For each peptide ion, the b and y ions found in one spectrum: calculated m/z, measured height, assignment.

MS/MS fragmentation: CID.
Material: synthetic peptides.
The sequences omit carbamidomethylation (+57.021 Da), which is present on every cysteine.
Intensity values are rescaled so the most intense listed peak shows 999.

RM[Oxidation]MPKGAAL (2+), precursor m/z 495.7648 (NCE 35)
203.14=139 [y2]
266.62=1 [b4²⁺]
274.18=17 [y3]
304.14=97 [b2]
330.67=95 [b5²⁺]
331.20=95 [y4]
344.20=4 [y7²⁺]
359.18=37 [b6²⁺]
394.70=487 [b7²⁺]
417.71=28 [y8²⁺]
430.22=506 [b8²⁺]
435.18=999 [b3]
459.29=28 [y5]
532.24=89 [b4]
556.35=229 [y6]
660.33=370 [b5]
687.39=26 [y7]
717.35=80 [b6]
788.39=123 [b7]
834.42=44 [y8]
859.43=17 [b8]

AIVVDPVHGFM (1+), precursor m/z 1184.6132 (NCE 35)
354.15=11 [y3]
491.21=216 [y4]
498.29=31 [b5]
590.28=74 [y5]
595.34=46 [b6]
687.33=796 [y6]
694.41=73 [b7]
802.36=171 [y7]
831.47=394 [b8]
888.49=349 [b9]
901.42=90 [y8]
1000.49=101 [y9]
1035.56=999 [b10]
1113.58=5 [y10]

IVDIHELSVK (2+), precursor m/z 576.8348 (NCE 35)
213.16=91 [b2]
246.18=19 [y2]
288.17=1 [y5²⁺]
328.19=246 [b3]
333.21=80 [y3]
354.19=1 [b6²⁺]
356.70=105 [y6²⁺]
410.73=1 [b7²⁺]
413.25=243 [y7²⁺]
441.27=37 [b4]
446.30=106 [y4]
454.25=3 [b8²⁺]
470.76=803 [y8²⁺]
520.29=438 [y9²⁺]
578.33=1 [b5]
707.37=95 [b6]
712.40=622 [y6]
820.46=100 [b7]
825.48=212 [y7]
907.49=38 [b8]
940.51=999 [y8]
1006.56=36 [b9]
1039.58=54 [y9]

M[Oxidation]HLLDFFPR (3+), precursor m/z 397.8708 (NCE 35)
136.59=25 [y2²⁺]
143.05=6 [b2²⁺]
175.12=37 [y1]
210.12=114 [y3²⁺]
256.14=28 [b4²⁺]
272.17=999 [y2]
283.66=427 [y4²⁺]
285.10=110 [b2]
313.65=392 [b5²⁺]
341.17=99 [y5²⁺]
387.19=332 [b6²⁺]
398.19=5 [b3]
419.24=543 [y3]
454.26=10 [y7²⁺]
460.72=688 [b7²⁺]
509.25=6 [b8²⁺]
511.27=119 [b4]
522.78=6 [y8²⁺]
566.31=179 [y4]
626.30=266 [b5]
681.34=60 [y5]
773.37=153 [b6]
920.43=7 [b7]

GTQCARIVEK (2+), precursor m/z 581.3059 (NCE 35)
276.16=190 [y2]
287.14=19 [b3]
322.71=5 [y5²⁺]
358.23=4 [y6²⁺]
375.22=125 [y3]
394.20=18 [b7²⁺]
438.24=47 [y7²⁺]
443.73=33 [b8²⁺]
447.17=27 [b4]
488.31=119 [y4]
502.27=367 [y8²⁺]
508.25=51 [b9²⁺]
518.20=36 [b5]
552.80=221 [y9²⁺]
644.41=115 [y5]
674.30=158 [b6]
715.45=170 [y6]
787.39=253 [b7]
875.48=337 [y7]
886.46=999 [b8]
1003.54=75 [y8]
1015.50=949 [b9]
1104.58=1 [y9]